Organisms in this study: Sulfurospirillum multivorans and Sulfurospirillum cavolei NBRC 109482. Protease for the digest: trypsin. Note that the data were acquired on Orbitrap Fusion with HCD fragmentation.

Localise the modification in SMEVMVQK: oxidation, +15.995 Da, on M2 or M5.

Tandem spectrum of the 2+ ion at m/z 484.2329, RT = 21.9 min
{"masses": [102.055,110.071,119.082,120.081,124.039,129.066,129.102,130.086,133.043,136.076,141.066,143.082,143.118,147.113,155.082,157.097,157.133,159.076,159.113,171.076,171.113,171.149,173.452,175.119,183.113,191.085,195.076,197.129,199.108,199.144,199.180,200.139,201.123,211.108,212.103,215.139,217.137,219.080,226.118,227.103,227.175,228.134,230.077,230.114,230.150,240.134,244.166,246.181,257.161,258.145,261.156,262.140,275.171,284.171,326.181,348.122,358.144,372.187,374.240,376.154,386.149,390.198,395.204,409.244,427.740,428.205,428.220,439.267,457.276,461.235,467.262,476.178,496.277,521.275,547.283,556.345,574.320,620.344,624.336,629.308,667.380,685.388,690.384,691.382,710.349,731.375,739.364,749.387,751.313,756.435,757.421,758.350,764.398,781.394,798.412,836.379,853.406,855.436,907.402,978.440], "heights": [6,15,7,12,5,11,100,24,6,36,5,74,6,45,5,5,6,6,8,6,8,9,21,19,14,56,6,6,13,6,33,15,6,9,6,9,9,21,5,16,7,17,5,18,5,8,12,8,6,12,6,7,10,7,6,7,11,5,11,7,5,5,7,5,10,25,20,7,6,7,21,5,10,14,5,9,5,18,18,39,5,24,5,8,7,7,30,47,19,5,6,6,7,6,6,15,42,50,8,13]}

M5 bears the modification, and the peptide is SMEVM[Oxidation]VQK. Modification at M5 explains b(2) at 219.080, y(5) at 620.344 and y(6) at 749.387; modification at M2 does not.

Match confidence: 99%
Fragment assignments: 102.055 [Imm-E], 129.102 [y(1)-H2O], 130.086 [y(1)-NH3], 147.113 [y(1)], 191.085 [a(2)], 219.080 [b(2)], 257.161 [y(2)-H2O], 258.145 [y(2)-NH3], 275.171 [y(2)], 348.122 [b(3)], 374.240 [y(3)], 457.276 [y(4)-CH4SO], 521.275 [y(4)], 556.345 [y(5)-CH4SO], 620.344 [y(5)], 685.388 [y(6)-CH4SO], 731.375 [y(6)-H2O], 749.387 [y(6)]